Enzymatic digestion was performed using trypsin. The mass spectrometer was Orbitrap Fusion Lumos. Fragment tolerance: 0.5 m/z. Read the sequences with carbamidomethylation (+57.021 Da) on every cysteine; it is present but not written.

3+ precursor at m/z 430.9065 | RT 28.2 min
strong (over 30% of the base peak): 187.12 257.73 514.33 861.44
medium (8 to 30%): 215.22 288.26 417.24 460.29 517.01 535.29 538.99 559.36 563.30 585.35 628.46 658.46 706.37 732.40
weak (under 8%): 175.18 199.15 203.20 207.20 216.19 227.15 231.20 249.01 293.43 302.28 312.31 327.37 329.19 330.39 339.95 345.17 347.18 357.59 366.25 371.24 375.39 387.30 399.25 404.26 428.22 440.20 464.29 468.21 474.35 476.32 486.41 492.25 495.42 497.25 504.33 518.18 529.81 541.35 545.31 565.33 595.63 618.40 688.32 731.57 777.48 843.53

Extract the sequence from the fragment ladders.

The neutral mass is 1289.698 Da for the 3+ precursor at m/z 430.9065.

y ladder from the C-terminus, baseline water + proton = 19.018:
y1 175.18: +156.16 = R
y2 288.26: +113.08 = L/I
y3 417.24: +128.98 = E
y4 514.33: +97.09 = P
y5 585.35: +71.02 = A
y6 732.40: +147.05 = F
y7 861.44: +129.04 = E
From the end of the y ladder to the whole peptide (MH+): 429.26 = residues left unassigned

b series, read from the N-terminus, beginning at a proton (1.007):
b2 215.22: +214.21 = a gap that could be D + V, or L/I + T
b3 302.28: +87.06 = S
b5 559.36: +257.08 = a gap that could be A + W, or C(+57.02) + P, or E + K/Q, or R + T
b6 706.37: +147.01 = F
b7 777.48: +71.11 = A

Between the cleavages of b 302.28 and y 861.44, by the precursor mass: 127.99 = K/Q

So far the sequence reads <214.21>S(K/Q)EFAPELR, with masses in place of the unread parts. Read L as L or I.

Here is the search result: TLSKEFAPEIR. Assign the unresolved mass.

TL weighs 214.132, for the gap of 214.21.
Peptide mass: 1289.698 Da (calculated).

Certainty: confident
Peaks accounted for: y1 175.18, y2 288.26, y3 417.24, y4 514.33, y4++ 257.73, y5 585.35, y6 732.40, y7 861.44, y8++ 495.42, y9++ 538.99, b2 215.22, b3 302.28, b5 559.36, b6 706.37, b7 777.48, y3-H2O 399.25, b5-H2O 541.35, a2 187.12